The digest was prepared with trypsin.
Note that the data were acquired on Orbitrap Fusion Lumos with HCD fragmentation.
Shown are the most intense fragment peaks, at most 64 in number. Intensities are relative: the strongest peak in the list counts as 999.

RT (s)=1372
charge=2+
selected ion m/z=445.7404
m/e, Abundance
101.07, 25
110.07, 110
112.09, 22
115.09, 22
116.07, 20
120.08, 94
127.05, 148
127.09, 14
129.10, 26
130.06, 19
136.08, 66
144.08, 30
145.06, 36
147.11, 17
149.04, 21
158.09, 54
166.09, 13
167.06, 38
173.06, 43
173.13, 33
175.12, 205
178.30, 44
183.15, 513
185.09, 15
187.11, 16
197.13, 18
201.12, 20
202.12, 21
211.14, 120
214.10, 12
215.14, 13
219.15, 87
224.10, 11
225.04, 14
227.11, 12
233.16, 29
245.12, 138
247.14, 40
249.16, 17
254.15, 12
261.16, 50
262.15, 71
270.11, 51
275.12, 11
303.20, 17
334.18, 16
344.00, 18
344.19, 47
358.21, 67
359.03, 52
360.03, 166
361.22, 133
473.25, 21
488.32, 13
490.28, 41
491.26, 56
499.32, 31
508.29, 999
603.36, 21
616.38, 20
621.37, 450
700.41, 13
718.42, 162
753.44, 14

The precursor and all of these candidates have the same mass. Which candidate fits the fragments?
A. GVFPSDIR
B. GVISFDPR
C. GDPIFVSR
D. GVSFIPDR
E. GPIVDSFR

Answer: C (GDPIFVSR). b and y ions matched: 1 for A, 1 for B, 8 for C, 1 for D and 1 for E.

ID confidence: 99%
Explained peaks:
- 175.12: y1
- 262.15: y2
- 361.22: y3
- 508.29: y4
- 621.37: y5
- 718.42: y6
- 173.06: b2
- 270.11: b3
- 158.09: y1-17
- 245.12: y2-17
- 344.19: y3-17
- 490.28: y4-18
- 491.26: y4-17
- 603.36: y5-18
- 700.41: y6-18
- 145.06: a2
- 183.15: PI-28 internal
- 187.11: VS internal
- 211.14: PI internal
- 219.15: FV-28 internal
- 233.16: IF-28 internal
- 247.14: FV internal
- 261.16: IF internal
- 334.18: FVS internal
- 358.21: PIF internal
- 112.09: imm(R-17)
- 120.08: imm(F)